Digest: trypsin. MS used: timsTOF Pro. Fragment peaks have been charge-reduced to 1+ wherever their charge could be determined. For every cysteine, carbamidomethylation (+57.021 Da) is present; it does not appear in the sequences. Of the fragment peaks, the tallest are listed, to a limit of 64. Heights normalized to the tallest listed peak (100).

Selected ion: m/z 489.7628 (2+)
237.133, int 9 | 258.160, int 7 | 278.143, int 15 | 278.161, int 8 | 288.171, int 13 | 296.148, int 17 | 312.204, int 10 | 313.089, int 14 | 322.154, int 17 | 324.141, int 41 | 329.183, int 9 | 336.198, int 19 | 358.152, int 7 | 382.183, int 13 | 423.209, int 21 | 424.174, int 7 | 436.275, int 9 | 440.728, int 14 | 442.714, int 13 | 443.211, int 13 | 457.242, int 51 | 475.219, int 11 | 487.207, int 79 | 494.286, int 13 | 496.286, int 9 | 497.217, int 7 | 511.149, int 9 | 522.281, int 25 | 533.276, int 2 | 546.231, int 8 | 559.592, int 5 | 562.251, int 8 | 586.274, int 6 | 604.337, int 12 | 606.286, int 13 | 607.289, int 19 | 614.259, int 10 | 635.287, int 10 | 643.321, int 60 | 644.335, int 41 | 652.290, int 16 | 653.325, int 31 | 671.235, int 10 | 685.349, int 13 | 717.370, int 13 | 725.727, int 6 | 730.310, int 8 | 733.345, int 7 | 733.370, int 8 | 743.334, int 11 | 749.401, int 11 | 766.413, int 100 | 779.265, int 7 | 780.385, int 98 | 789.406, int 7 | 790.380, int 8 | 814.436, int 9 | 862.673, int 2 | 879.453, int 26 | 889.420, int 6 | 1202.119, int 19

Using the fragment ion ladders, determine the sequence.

For precursor m/z 489.7628 and charge 2+: neutral mass 977.511 Da.

y ions, from the C-terminus, starting at water plus a proton (19.018):
y? 457.242: +438.224 = a gap (residues unknown)
y? 643.321: +186.079 = W
y? 780.385: +137.064 = H
y? 879.453: +99.068 = V
Difference between MH+ and the last y ion: 99.07 = V

b series read N-terminus first; origin at a proton (1.007):
b? 336.198: +335.191 = a gap (residues unknown)
b? 522.281: +186.083 = W
b? 685.349: +163.068 = Y
Gap from the last b ion to MH+ - H2O: 275.16 = a gap (could be F + K, in either order)

Together the steps give VVHWY(275.16 Da), with each open stretch written as its mass.

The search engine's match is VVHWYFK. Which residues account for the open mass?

Gap 275.16 -> FK (275.163)
The peptide's calculated mass is 977.512 Da.

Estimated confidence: firm
Marked peaks:
336.198,b3
382.183,y5-NH3++
423.209,int VHW
457.242,y3
487.207,int HWY
494.286,a4
497.217,int WYF
522.281,b4
586.274,int VHWY
643.321,y4
685.349,b5
780.385,y5
879.453,y6